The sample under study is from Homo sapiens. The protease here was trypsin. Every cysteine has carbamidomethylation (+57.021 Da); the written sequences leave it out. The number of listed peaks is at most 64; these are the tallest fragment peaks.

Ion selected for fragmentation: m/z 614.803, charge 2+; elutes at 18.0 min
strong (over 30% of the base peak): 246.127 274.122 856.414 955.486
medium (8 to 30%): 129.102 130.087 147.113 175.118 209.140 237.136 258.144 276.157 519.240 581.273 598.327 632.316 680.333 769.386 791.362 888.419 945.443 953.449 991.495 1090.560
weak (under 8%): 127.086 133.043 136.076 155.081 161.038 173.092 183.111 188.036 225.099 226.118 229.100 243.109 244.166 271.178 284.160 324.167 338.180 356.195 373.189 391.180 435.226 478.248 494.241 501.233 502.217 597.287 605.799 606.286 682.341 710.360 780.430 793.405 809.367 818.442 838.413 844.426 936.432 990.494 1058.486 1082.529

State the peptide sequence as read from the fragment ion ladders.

Precursor at m/z 614.803 and 2+, hence neutral mass 1227.591 Da.

y series from the C-terminal end, starting value H2O + H+ (19.018):
y1 147.113: +128.095 = K
y2 276.157: +129.044 = E
y3 391.180: +115.023 = D
y4 519.240: +128.060 = Q
y5 632.316: +113.076 = L/I
y6 769.386: +137.070 = H
y7 856.414: +87.028 = S
y8 955.486: +99.072 = V
Taking the last y ion from MH+ leaves 273.11 = tentatively C(+57.02) + L/I, or S + W, order unknown

b ladder from the N-terminus, baseline proton = 1.007:
b2 274.122: +273.115 = tentatively C(+57.02) + L/I, or S + W, order unknown
b3 373.189: +99.067 = V
b5 597.287: +224.098 = tentatively H + S, order unknown
b6 710.360: +113.073 = L/I
b7 838.413: +128.053 = Q
b8 953.449: +115.036 = D
The gap from the last b ion to the whole peptide (MH+, less water) is 257.14, which corresponds to tentatively E + K, or R + T, order unknown

So far the sequence reads {273.115}VSHLQDEK, with masses in place of the unread parts. Mass does not tell L from I, so L stands for either.

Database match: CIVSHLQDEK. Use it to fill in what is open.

Gap 273.115 -> C[Carbamidomethyl]I (273.115)
Its calculated mass is 1227.592 Da, and the precursor gives 1227.591.

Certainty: 99%
Peaks accounted for: y1-H2O at 129.102; y1-NH3 at 130.087; a1 at 133.043; y1 at 147.113; internal SH at 225.099; a2 at 246.127; y2-H2O at 258.144; b2 at 274.122; y2 at 276.157; internal VSH at 324.167; internal SHL at 338.180; b3 at 373.189; y3 at 391.180; y8(2+) at 478.248; y4-H2O at 501.233; y4-NH3 at 502.217; y4 at 519.240; b5 at 597.287; parent-H2O(2+) at 605.799; parent-NH3(2+) at 606.286; y5 at 632.316; b6 at 710.360; y6 at 769.386; b7 at 838.413; y7 at 856.414; b8-NH3 at 936.432; b8 at 953.449; y8 at 955.486